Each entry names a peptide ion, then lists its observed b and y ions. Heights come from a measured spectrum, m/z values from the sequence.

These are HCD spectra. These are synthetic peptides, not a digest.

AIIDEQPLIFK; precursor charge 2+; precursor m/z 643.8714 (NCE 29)
147.113	6	y1
185.128	60	b2
294.181	27	y2
298.213	9	b3
407.265	9	y3
413.239	6	b4
437.755	2	y7^2+
520.349	2	y4
542.282	4	b5
551.811	21	y9^2+
608.353	1	y10^2+
617.402	53	y5
670.341	4	b6
745.461	14	y6
767.393	1	b7
874.503	33	y7
880.477	3	b8
989.530	100	y8
993.562	3	b9
1102.614	90	y9

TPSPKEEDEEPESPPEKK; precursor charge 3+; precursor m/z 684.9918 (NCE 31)
147.113	10	y1
199.108	26	b2
275.208	14	y2
286.140	7	b3
343.198	6	y6^2+
442.703	5	b8^2+
456.245	100	y8^2+
501.303	14	y4
507.225	11	b9^2+
571.746	14	b10^2+
598.356	43	y5
728.310	8	b13^2+
769.373	4	b7
814.430	14	y7
835.891	5	y14^2+
884.400	21	b8
911.483	74	y8
927.934	8	y16^2+
1013.442	20	b9
1040.526	5	y9
1142.485	45	b10

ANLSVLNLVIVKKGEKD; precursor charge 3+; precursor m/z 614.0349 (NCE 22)
186.087	44	b2
299.171	20	b3
386.203	6	b4
458.777	1	y8^2+
485.272	2	b5
621.874	9	y11^2+
678.417	43	y12^2+
727.951	45	y13^2+
771.467	100	y14^2+
828.009	61	y15^2+
885.030	3	y16^2+

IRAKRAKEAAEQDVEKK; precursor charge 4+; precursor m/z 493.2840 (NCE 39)
138.108	1	y2^2+
147.113	23	y1
252.163	8	y4^2+
270.192	4	b2
275.208	44	y2
309.676	3	y5^2+
313.216	3	b5^2+
318.538	3	b8^3+
341.230	2	b3
342.217	11	b9^3+
348.735	1	b6^2+
365.896	21	b10^3+
373.706	1	y6^2+
404.250	26	y3
408.911	20	b11^3+
412.783	11	b7^2+
451.597	6	b12^3+
477.304	30	b8^2+
489.939	12	b13^3+
503.319	27	y4
512.822	46	b9^2+
548.341	70	b10^2+
612.862	100	b11^2+
618.346	42	y5
676.891	10	b12^2+
734.405	48	b13^2+
746.404	10	y6
783.939	3	b14^2+
848.460	7	b15^2+
875.447	3	y7

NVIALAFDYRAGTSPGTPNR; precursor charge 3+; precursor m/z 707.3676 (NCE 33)
175.119	15	y1
214.119	56	b2
321.172	1	y6^2+
327.203	19	b3
386.215	5	y3
398.240	15	b4
544.284	1	y5
557.292	2	y11^2+
638.823	83	y12^2+
641.337	10	y6
696.337	10	y13^2+
728.369	3	y7
769.871	24	y14^2+
805.390	51	y15^2+
861.932	45	y16^2+
886.438	6	y9
897.450	98	y17^2+
953.992	100	y18^2+
957.475	9	y10

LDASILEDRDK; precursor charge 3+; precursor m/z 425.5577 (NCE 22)
147.113	2	y1
229.118	17	b2
267.138	1	y4^2+
300.155	2	b3
387.187	2	b4
388.201	4	y6^2+
418.241	2	y3
444.743	6	y7^2+
488.259	15	y8^2+
500.271	1	b5
523.777	77	y9^2+
533.268	3	y4
581.291	100	y10^2+
662.310	7	y5
775.394	8	y6
888.479	1	y7

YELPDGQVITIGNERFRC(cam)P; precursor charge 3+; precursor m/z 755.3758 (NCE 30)
293.113	61	b2
406.197	5	b3
503.250	1	b4
574.785	1	y9^2+
625.309	3	y10^2+
681.851	9	y11^2+
731.385	9	y12^2+
735.372	1	y5
795.414	3	y13^2+
823.925	26	y14^2+
881.439	25	y15^2+
929.965	100	y16^2+
986.507	18	y17^2+
1051.028	3	y18^2+

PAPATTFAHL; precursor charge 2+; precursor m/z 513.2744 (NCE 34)
132.102	8	y1
169.097	100	b2
266.150	2	b3
269.161	78	y2
337.187	3	b4
340.198	22	y3
429.229	88	y8^2+
447.727	2	b9^2+
464.748	4	y9^2+
487.266	15	y4
588.314	17	y5
689.362	55	y6
760.399	47	y7
857.452	60	y8
928.489	11	y9

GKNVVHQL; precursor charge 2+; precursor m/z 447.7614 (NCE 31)
132.102	9	y1
186.124	100	b2
260.160	24	y2
300.167	15	b3
318.185	10	b6^2+
382.214	17	b7^2+
397.219	87	y3
399.235	13	b4
496.288	22	y4
498.303	10	b5
595.356	15	y5
635.362	51	b6
709.399	62	y6

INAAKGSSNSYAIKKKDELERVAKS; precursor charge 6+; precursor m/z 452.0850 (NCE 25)
106.050	12	y1
228.134	15	b2
234.145	3	y2
280.679	1	y5^2+
299.171	3	b3
305.182	5	y3
392.219	2	y10^3+
401.743	3	y7^2+
404.250	2	y4
422.220	2	b9^2+
434.917	2	y11^3+
465.736	3	b10^2+
466.264	9	y8^2+
477.616	10	y12^3+
511.951	2	b15^3+
515.310	25	y13^3+
523.777	5	y9^2+
538.989	100	y14^3+
587.825	5	y10^2+
593.344	47	y15^3+
622.355	37	y16^3+
651.872	9	y11^2+
660.369	8	y17^3+
689.394	12	y6
715.920	9	y12^2+
718.390	2	y19^3+
737.397	10	y20^3+
772.462	3	y13^2+
807.981	4	y14^2+
889.512	2	y15^2+

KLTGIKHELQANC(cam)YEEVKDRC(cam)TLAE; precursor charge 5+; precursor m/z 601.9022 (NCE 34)
148.060	100	y1
219.098	34	y2
242.186	10	b2
340.878	2	b9^3+
343.234	2	b3
383.564	1	b10^3+
389.750	2	b7^2+
400.255	4	b4
445.258	11	b12^3+
454.272	10	b8^2+
496.745	3	y8^2+
498.601	6	b13^3+
510.814	10	b9^2+
513.340	8	b5
546.279	5	y9^2+
574.843	18	b10^2+
595.970	2	b15^3+
610.362	22	b11^2+
641.434	2	b6
667.383	24	b12^2+
675.322	25	y11^2+
747.398	10	b13^2+
749.361	5	y6
756.854	19	y12^2+
828.930	3	b14^2+
836.869	10	y13^2+
864.388	6	y7
893.890	2	y14^2+
957.973	2	b16^2+
992.483	8	y8
1091.551	3	y9
1220.594	2	y10

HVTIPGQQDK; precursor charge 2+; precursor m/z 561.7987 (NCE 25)
147.113	6	y1
237.135	100	b2
262.140	5	y2
338.182	10	b3
390.198	3	y3
451.266	17	b4
575.278	2	y5
672.331	68	y6
733.399	2	b7
785.415	9	y7
861.458	2	b8
886.463	81	y8
976.485	3	b9
985.531	16	y9

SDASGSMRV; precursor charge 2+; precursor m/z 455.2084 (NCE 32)
118.086	2	y1
203.066	76	b2
274.103	19	b3
274.187	3	y2
318.660	2	y6^2+
361.135	1	b4
405.228	6	y3
492.260	15	y4
549.281	74	y5
636.313	100	y6
707.350	75	y7
822.377	9	y8

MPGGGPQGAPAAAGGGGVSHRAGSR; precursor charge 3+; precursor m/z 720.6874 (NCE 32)
175.119	3	y1
229.101	7	b2
286.122	6	b3
343.143	4	b4
390.210	3	y4
400.165	7	b5
549.282	4	y12^2+
584.800	4	y13^2+
620.319	4	y14^2+
625.276	4	b7
655.837	4	y15^2+
682.298	1	b8
704.364	100	y16^2+
739.882	18	y17^2+
753.335	10	b9
768.393	49	y18^2+
832.422	7	y19^2+
880.949	46	y20^2+
909.459	27	y21^2+
937.970	18	y22^2+
966.481	55	y23^2+
1015.007	21	y24^2+